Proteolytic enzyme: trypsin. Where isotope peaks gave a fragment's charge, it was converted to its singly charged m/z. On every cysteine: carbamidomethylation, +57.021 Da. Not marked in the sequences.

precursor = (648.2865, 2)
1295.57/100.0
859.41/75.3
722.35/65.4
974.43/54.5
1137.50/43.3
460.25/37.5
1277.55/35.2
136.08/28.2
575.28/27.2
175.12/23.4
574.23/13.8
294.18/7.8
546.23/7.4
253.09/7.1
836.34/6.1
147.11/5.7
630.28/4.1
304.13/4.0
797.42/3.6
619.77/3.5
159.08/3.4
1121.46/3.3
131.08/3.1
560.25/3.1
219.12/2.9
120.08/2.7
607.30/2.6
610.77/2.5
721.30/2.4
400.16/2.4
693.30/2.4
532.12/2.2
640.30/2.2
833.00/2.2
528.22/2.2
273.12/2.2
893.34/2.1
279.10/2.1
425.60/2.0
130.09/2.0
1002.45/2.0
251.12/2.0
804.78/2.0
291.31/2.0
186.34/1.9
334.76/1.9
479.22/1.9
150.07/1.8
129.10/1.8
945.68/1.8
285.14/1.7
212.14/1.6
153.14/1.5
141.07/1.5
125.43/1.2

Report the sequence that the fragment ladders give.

Precursor m/z = 648.2865, charge = 2+, neutral mass = 1294.558 Da.

y-ion ladder, read starting at the C-terminus, from H2O plus a proton (19.018):
y1 175.12: +156.10 = R
y? 460.25: +285.13 = a gap that fits E + R, or V + W (order open)
y? 575.28: +115.03 = D
y? 722.35: +147.07 = F
y? 859.41: +137.06 = H
y? 974.43: +115.02 = D
y? 1137.50: +163.07 = Y
Interval from the last y ion to the full peptide (MH+): 158.07 = a gap that fits A + S, or G + T (order open)

b series | from N-terminus | start H+ (1.007):
b2 159.08: +158.07 = a gap that fits A + S, or G + T (order open)
b? 574.23: +415.15 = a stretch of undetermined residues
b? 721.30: +147.07 = F
b? 893.34: +172.04 = a gap that fits D + G (order open)
b? 1121.46: +228.12 = a gap that fits D + L/I, or E + V (order open)
How far from the last b ion to MH+ minus water? 156.10 = R

From b 893.34, y 460.25 and the neutral mass: 57.02 = G

These singly charged ions give only part of the sequence: [158.07]YDHFDG[228.12]R.

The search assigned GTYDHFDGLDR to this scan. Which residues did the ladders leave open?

158.07 = GT (calculated 158.069)
228.12 = LD (calculated 228.111)
The whole peptide comes to 1294.558 Da, against 1294.558 measured.

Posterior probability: 99%
Fragment matches: 175.12 -> y1; 460.25 -> y4; 575.28 -> y5; 722.35 -> y6; 859.41 -> y7; 974.43 -> y8; 1137.50 -> y9; 619.77 -> y10(2+); 159.08 -> b2; 574.23 -> b5; 721.30 -> b6; 893.34 -> b8; 1121.46 -> b10; 273.12 -> y2-NH3; 560.25 -> y9-H2O(2+); 610.77 -> y10-H2O(2+); 141.07 -> b2-H2O; 304.13 -> b3-H2O; 131.08 -> a2; 546.23 -> a5; 693.30 -> a6; 1295.57 -> prec; 253.09 -> internal DH; 279.10 -> internal YD; 285.14 -> internal HF; 400.16 -> internal DHF; 120.08 -> imm F; 136.08 -> imm Y